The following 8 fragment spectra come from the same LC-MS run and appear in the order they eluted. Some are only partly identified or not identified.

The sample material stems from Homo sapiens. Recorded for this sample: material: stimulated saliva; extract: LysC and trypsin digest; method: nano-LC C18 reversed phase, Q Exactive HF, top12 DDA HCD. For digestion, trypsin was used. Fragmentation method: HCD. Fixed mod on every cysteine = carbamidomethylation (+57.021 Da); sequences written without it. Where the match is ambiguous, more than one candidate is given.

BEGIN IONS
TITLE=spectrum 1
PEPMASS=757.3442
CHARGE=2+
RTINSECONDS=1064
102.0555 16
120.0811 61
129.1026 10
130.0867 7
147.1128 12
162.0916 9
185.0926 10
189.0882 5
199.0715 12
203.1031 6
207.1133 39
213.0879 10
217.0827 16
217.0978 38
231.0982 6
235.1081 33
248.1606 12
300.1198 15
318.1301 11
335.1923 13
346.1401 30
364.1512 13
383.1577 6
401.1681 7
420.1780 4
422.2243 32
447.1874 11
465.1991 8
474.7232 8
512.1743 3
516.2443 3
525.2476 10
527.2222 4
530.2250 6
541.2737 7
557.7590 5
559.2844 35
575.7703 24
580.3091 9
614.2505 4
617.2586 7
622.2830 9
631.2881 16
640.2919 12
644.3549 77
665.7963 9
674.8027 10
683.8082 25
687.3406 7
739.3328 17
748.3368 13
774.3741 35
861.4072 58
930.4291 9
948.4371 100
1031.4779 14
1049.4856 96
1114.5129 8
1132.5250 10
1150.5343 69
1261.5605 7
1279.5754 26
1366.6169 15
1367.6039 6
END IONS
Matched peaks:
147.1128 → y1
248.1606 → y2
335.1923 → y3
422.2243 → y4
559.2844 → y5
687.3406 → y6
774.3741 → y7
861.4072 → y8
948.4371 → y9
474.7232 → y9(2+)
1049.4856 → y10
525.2476 → y10(2+)
1150.5343 → y11
575.7703 → y11(2+)
1279.5754 → y12
640.2919 → y12(2+)
1366.6169 → y13
683.8082 → y13(2+)
235.1081 → b2
364.1512 → b3
465.1991 → b4
129.1026 → y1-H2O
130.0867 → y1-NH3
541.2737 → y5-H2O
930.4291 → y9-H2O
1031.4779 → y10-H2O
516.2443 → y10-H2O(2+)
1132.5250 → y11-H2O
1261.5605 → y12-H2O
631.2881 → y12-H2O(2+)
674.8027 → y13-H2O(2+)
217.0978 → b2-H2O
346.1401 → b3-H2O
447.1874 → b4-H2O
207.1133 → a2
748.3368 → p-H2O(2+)
185.0926 → internal-TT-H2O
189.0882 → internal-TS
199.0715 → internal-SQ[Deamidated]-H2O
203.1031 → internal-TT
213.0879 → internal-Q[Deamidated]T-H2O
217.0827 → internal-SQ[Deamidated]
231.0982 → internal-Q[Deamidated]T
300.1198 → internal-SQ[Deamidated]T-H2O
318.1301 → internal-SQ[Deamidated]T
120.0811 → F immonium
Suggested sequence: FSQ[Deamidated]TTSSSQHSSTK
Confidence: 0.99
Alternative assignments: none found

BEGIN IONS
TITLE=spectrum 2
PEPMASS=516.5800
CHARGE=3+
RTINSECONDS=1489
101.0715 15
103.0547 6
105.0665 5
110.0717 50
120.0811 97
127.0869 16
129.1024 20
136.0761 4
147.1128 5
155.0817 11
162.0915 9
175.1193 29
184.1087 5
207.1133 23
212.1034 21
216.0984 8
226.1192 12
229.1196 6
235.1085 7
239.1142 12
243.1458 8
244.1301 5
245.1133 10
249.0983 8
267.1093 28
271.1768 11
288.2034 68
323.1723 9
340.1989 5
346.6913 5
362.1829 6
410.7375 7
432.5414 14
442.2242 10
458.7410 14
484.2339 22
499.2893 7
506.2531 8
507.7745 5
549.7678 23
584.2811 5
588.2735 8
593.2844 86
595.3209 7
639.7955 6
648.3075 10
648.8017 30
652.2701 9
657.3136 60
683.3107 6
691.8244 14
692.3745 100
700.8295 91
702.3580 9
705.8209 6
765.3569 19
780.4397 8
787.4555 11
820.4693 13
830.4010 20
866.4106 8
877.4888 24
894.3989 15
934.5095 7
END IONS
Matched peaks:
175.1193 → y1
442.2242 → y7(2+)
506.2531 → y8(2+)
549.7678 → y9(2+)
593.2844 → y10(2+)
657.3136 → y11(2+)
700.8295 → y12(2+)
235.1085 → b2
866.4106 → y7-NH3
584.2811 → y10-H2O(2+)
648.3075 → y11-H2O(2+)
648.8017 → y11-NH3(2+)
691.8244 → y12-H2O(2+)
207.1133 → a2
216.0984 → internal-SQ
101.0715 → Q immonium
120.0811 → F immonium
136.0761 → Y immonium
Suggested sequence: FSQSSQSSQRYSR
Confidence: 0.99
Alternative assignments: none found
Likely interfering peptide: PNKPGVYTR (2+), giving b2 212.1034, b3 340.1989, y5 595.3209, y6 692.3745, y7 820.4693, y8 934.5095

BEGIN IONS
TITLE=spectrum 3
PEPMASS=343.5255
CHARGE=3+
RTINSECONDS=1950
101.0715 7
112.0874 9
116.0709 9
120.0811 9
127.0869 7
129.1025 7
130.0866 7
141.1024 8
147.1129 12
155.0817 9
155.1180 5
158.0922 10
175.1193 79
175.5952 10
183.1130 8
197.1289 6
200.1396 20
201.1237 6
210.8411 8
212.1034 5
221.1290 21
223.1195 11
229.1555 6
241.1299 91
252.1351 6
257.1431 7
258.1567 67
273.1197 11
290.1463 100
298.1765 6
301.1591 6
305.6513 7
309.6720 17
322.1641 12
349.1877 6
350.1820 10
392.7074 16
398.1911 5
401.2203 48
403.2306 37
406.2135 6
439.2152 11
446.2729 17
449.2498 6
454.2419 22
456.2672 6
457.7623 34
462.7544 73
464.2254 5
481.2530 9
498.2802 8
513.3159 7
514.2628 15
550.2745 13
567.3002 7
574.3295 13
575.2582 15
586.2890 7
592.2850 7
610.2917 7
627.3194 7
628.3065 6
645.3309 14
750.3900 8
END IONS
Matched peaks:
175.1193 → y1
290.1463 → y2
403.2306 → y3
645.3309 → y5
401.2203 → y6(2+)
457.7623 → y7(2+)
498.2802 → b4
158.0922 → y1-NH3
273.1197 → y2-NH3
514.2628 → y4-NH3
257.1431 → y4-H2O(2+)
627.3194 → y5-H2O
628.3065 → y5-NH3
392.7074 → y6-NH3(2+)
449.2498 → y7-NH3(2+)
481.2530 → b4-NH3
241.1299 → b4-NH3(2+)
200.1396 → a2
101.0715 → Q immonium
112.0874 → R-NH3 immonium
Suggested sequence: NLRNQLDR
Confidence: 0.99
Alternative assignments: none found

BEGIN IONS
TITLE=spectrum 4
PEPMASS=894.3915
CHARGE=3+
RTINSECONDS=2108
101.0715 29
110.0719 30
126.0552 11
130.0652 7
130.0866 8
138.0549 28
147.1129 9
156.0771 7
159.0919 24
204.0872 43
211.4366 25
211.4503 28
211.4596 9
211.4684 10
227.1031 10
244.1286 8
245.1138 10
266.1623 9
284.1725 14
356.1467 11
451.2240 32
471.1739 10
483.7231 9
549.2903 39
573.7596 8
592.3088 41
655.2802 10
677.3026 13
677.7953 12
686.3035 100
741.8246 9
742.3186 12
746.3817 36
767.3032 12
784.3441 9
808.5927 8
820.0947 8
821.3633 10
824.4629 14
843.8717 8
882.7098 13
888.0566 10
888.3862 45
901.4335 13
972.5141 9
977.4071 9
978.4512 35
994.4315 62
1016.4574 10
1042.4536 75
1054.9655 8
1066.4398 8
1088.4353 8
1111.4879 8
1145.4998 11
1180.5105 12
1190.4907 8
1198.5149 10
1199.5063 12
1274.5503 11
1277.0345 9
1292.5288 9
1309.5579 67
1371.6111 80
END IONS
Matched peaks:
147.1129 → y1
284.1725 → y2
549.2903 → y4
901.4335 → y7
451.2240 → y7(2+)
1016.4574 → y8
1145.4998 → y9
1274.5503 → y10
1371.6111 → y11
686.3035 → y11(2+)
843.8717 → y13(2+)
1111.4879 → y18(2+)
767.3032 → b7
994.4315 → b9
1180.5105 → b10
1309.5579 → b11
655.2802 → b11(2+)
1066.4398 → b18(2+)
130.0866 → y1-NH3
266.1623 → y2-H2O
677.3026 → y11-H2O(2+)
677.7953 → y11-NH3(2+)
741.8246 → y12-H2O(2+)
742.3186 → y12-NH3(2+)
977.4071 → b9-NH3
1292.5288 → b11-NH3
1190.4907 → b20-NH3(2+)
888.0566 → p-H2O(3+)
888.3862 → p-NH3(3+)
227.1031 → internal-EP
356.1467 → internal-EPE
471.1739 → internal-PEED
101.0715 → Q immonium
110.0719 → H immonium
159.0919 → W immonium
Suggested sequence: DSQQNGHQVWEPEEDSQHHQHK isolated at M+1
Confidence: 0.90
Alternative assignments: none found

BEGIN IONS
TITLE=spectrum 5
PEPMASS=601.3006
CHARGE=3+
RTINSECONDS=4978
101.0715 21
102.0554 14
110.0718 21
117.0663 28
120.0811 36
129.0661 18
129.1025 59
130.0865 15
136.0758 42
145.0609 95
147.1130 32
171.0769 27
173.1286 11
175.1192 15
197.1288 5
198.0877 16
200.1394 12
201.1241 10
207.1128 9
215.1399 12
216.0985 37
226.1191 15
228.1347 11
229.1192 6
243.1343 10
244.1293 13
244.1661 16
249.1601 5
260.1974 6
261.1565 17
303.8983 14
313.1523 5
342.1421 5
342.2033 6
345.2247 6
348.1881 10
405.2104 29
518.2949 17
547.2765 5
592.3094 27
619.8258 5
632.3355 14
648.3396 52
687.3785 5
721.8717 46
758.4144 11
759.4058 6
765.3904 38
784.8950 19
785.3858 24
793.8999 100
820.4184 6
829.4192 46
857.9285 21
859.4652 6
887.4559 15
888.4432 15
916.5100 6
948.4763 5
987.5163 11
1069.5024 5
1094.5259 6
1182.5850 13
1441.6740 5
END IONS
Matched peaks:
147.1130 → y1
261.1565 → y2
348.1881 → y3
405.2104 → y4
518.2949 → y5
632.3355 → y6
619.8258 → y11(2+)
648.3396 → y12(2+)
721.8717 → y13(2+)
765.3904 → y14(2+)
793.8999 → y15(2+)
829.4192 → y16(2+)
857.9285 → y17(2+)
145.0609 → b2
216.0985 → b3
129.1025 → y1-H2O
130.0865 → y1-NH3
244.1293 → y2-NH3
784.8950 → y15-H2O(2+)
785.3858 → y15-NH3(2+)
820.4184 → y16-H2O(2+)
198.0877 → b3-H2O
342.1421 → b5-H2O
117.0663 → a2
101.0715 → internal-GA-CO
129.0661 → internal-GA
173.1286 → internal-SL-CO
200.1394 → internal-NL-CO
201.1241 → internal-SL
228.1347 → internal-NL
120.0811 → F immonium
136.0758 → Y immonium
Suggested sequence: SGAGSFGSRSLYNLGSNK
Confidence: 0.99
Alternative assignments: none found

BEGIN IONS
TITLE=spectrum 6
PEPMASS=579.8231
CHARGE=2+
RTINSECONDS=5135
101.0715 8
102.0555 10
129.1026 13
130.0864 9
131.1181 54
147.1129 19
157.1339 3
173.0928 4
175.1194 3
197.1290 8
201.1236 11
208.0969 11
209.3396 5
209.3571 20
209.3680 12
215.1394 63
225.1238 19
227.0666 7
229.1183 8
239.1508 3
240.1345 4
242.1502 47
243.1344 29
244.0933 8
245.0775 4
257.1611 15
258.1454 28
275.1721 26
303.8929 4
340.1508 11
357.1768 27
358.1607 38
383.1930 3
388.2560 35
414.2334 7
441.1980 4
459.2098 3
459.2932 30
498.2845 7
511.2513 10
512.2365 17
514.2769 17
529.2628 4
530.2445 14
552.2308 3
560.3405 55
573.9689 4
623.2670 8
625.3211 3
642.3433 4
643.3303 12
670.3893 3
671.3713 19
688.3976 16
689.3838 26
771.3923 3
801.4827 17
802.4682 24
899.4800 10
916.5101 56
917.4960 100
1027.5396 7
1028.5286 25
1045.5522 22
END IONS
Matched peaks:
147.1129 → y1
275.1721 → y2
388.2560 → y3
459.2932 → y4
560.3405 → y5
689.3838 → y6
802.4682 → y7
917.4960 → y8
1045.5522 → y9
242.1502 → b2
357.1768 → b3
771.3923 → b7
129.1026 → y1-H2O
130.0864 → y1-NH3
257.1611 → y2-H2O
258.1454 → y2-NH3
671.3713 → y6-H2O
899.4800 → y8-H2O
1027.5396 → y9-H2O
1028.5286 → y9-NH3
514.2769 → y9-H2O(2+)
225.1238 → b2-NH3
340.1508 → b3-NH3
173.0928 → internal-TA
201.1236 → internal-DL-CO
215.1394 → internal-LQ[Deamidated]-CO
229.1183 → internal-DL
243.1344 → internal-LQ[Deamidated]
244.0933 → internal-QD
358.1607 → internal-DLQ[Deamidated]
414.2334 → internal-TALQ
459.2098 → internal-DLQ[Deamidated]T
101.0715 → Q immonium
Suggested sequence: LQDLQ[Deamidated]TALQK
Confidence: 0.85
Alternative assignments: LQ[Deamidated]DLQTALQK (prob. 0.10)
Positional isomers that this scan does not fully resolve.

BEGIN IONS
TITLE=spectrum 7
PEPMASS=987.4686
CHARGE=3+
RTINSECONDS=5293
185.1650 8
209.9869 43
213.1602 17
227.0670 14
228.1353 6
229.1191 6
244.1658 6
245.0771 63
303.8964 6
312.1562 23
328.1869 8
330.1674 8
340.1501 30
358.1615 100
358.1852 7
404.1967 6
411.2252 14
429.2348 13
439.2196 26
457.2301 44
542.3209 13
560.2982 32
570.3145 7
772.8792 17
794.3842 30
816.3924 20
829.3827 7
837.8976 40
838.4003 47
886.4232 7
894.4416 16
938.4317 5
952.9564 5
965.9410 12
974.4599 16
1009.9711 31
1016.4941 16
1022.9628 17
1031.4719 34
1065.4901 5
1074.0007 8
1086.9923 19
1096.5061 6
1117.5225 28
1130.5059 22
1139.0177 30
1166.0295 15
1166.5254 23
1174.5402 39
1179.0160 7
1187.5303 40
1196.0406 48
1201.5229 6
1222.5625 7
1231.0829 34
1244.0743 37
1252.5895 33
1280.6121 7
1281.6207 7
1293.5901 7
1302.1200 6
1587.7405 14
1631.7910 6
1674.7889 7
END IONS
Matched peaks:
244.1658 → y2
404.1967 → y3
560.2982 → y4
794.3842 → y13(2+)
1674.7889 → y14
837.8976 → y14(2+)
894.4416 → y15(2+)
974.4599 → y16(2+)
1031.4719 → y17(2+)
1139.0177 → y19(2+)
1196.0406 → y20(2+)
1252.5895 → y21(2+)
1302.1200 → y22(2+)
245.0771 → b2
358.1615 → b3
457.2301 → b4
570.3145 → b5
829.3827 → y14-NH3(2+)
965.9410 → y16-NH3(2+)
1022.9628 → y17-NH3(2+)
1086.9923 → y18-NH3(2+)
1130.5059 → y19-NH3(2+)
1187.5303 → y20-NH3(2+)
1244.0743 → y21-NH3(2+)
227.0670 → b2-H2O
340.1501 → b3-H2O
439.2196 → b4-H2O
330.1674 → a3
429.2348 → a4
542.3209 → a5
185.1650 → internal-IV-CO
213.1602 → internal-IV
228.1353 → internal-LN
229.1191 → internal-DI
328.1869 → internal-DIV
838.4003 → y14(2+) isotope
Suggested sequence: EDIVLNSQNCISPSETRN[Deamidated]QVDRCPK
Confidence: 0.60
Alternative assignments: EDIVLNSQNCISPSETRNQ[Deamidated]VDRCPK (prob. 0.35)
Positional isomers that this scan does not fully resolve.

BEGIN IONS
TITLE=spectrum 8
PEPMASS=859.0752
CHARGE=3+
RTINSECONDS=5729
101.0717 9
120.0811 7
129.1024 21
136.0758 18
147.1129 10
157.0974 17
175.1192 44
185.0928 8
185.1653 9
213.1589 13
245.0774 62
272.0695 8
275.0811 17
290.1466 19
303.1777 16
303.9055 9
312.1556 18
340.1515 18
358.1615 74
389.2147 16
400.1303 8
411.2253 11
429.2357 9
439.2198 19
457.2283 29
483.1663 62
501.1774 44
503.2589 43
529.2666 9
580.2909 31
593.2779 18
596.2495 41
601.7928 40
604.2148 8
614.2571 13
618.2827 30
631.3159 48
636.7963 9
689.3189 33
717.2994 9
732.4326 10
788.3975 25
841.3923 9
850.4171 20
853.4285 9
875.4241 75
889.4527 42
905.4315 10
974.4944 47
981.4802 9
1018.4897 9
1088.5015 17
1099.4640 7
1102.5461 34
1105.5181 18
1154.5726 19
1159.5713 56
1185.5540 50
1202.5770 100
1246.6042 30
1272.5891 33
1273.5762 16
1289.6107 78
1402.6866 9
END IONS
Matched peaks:
175.1192 → y1
290.1466 → y2
389.2147 → y3
631.3159 → y5
788.3975 → y6
889.4527 → y7
1018.4897 → y8
1105.5181 → y9
1202.5770 → y10
601.7928 → y10(2+)
1289.6107 → y11
1402.6866 → y12
245.0774 → b2
358.1615 → b3
457.2283 → b4
1088.5015 → y9-NH3
1185.5540 → y10-NH3
593.2779 → y10-NH3(2+)
1272.5891 → y11-NH3
636.7963 → y11-NH3(2+)
340.1515 → b3-H2O
439.2198 → b4-H2O
429.2357 → a4
157.0974 → internal-SP-CO
185.0928 → internal-SP
185.1653 → internal-IV-CO
213.1589 → internal-IV
275.0811 → internal-NC
101.0717 → Q immonium
Suggested sequence: EDIVLNSQNCISPSETR[Deamidated]NQVDR
Confidence: 0.99
Alternative assignments: none found